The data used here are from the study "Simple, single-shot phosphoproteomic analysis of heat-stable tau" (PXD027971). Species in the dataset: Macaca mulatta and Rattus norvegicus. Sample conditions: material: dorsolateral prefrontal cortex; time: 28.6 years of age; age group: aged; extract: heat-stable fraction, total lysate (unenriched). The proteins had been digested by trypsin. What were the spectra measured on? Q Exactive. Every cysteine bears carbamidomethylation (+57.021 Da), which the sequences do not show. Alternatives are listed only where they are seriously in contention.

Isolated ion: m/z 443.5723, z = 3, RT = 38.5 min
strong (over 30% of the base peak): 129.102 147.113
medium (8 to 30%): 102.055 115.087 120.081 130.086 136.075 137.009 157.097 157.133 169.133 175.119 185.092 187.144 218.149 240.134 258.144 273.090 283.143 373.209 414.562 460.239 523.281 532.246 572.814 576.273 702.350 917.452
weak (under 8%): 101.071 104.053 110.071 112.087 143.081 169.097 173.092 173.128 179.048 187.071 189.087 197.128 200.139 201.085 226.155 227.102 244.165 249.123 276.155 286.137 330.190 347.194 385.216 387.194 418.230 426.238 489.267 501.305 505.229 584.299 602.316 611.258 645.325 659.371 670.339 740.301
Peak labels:
147.11	y1 +K
276.16	y2 +E
373.21	y3 +P
460.24	y4 +S
659.37	y6 +AK
330.19	y6++
917.45	y8 +EE
523.28	y9++ +K
572.81	y10++ +V
414.56	y11+++ +P
185.09	b2 +SP
670.34	b6
129.10	y1-H2O
130.09	y1-NH3
258.14	y2-H2O
426.24	b8-H2O++
157.10	a2
102.06	imm E
Interpretation: SPVKEEAKSPEK - confident
Molecular formula: C57H97N15O21
Precursor neutral mass: 1327.695 Da